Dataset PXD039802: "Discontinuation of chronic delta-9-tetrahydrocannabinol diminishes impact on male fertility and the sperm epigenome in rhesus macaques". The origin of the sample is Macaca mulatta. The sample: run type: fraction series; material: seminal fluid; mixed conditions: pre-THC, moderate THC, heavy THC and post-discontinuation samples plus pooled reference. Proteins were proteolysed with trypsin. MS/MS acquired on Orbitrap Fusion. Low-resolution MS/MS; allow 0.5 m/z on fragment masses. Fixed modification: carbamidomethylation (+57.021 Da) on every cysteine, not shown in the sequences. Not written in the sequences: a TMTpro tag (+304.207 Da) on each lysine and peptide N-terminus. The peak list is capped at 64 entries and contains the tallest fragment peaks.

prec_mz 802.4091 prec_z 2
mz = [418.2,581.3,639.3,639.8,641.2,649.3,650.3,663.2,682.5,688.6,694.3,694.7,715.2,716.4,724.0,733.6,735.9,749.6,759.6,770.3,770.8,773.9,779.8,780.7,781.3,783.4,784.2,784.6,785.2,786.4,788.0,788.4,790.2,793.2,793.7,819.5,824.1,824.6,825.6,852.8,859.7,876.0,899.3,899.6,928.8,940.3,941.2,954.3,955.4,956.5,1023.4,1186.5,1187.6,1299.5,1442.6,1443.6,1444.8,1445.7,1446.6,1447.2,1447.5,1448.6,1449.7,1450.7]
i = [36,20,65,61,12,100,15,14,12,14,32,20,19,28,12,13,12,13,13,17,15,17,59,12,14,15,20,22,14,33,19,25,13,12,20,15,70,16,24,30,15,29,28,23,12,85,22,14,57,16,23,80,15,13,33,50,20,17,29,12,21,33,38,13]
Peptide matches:
  IYGTTDNLCSR | 0.90
Modifications: only the fixed ones
Elemental formula: C61[13C]7H111N17[15N]2O23S
Theoretical neutral mass: 1602.7996 Da
Precursor mass error: +2.5 ppm
Explained intensity: 23%
Backbone bonds with an ion: 3 of 10
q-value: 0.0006
Protein: Macrophage mannose receptor 1 (MRC1, A0A5F7ZG21)
Protein's organism: Macaca mulatta
Order taken from the database: G3-D6, N7-R11
Peak identities:
ion	m/z
b1	418.2
b2	581.3
y5	649.3
y5 isotope	650.3
parent-H2O++	793.7
b6	955.4
b6 isotope	956.5
y9	1023.4
y10	1186.5
y10 isotope	1187.6